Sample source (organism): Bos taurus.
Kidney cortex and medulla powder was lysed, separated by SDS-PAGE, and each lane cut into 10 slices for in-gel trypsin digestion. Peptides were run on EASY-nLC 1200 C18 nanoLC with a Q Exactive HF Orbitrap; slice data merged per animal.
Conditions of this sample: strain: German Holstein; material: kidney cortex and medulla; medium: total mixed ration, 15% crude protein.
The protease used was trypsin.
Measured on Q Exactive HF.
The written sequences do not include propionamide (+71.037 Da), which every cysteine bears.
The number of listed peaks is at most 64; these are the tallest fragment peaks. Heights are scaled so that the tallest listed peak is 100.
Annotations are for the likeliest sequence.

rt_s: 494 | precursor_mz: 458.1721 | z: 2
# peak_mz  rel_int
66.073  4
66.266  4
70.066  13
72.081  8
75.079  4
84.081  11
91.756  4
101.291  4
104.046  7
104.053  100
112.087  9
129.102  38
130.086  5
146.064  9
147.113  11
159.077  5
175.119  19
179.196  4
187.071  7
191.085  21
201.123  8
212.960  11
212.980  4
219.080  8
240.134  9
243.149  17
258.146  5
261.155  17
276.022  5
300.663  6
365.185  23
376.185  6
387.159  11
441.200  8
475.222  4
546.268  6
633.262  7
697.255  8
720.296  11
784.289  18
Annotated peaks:
mz,ion
147.113,y1+
261.155,y2+
376.185,y3+
697.255,y5+
784.289,y6+
219.080,b2+
129.102,y1-H2O+
130.086,y1-NH3+
633.262,y5-CH4SO+
720.296,y6-CH4SO+
191.085,a2+
84.081,imm. K-NH3
104.053,imm. M
Proposed peptides:
1. MSCM(+15.99)DNK (prob. 0.99)
Modifications: oxidation on M4; Precursor error: +0.0 ppm; Matched intensity: 54%; Bond coverage: 5 of 6; Residues whose order the peaks leave open: C3-M4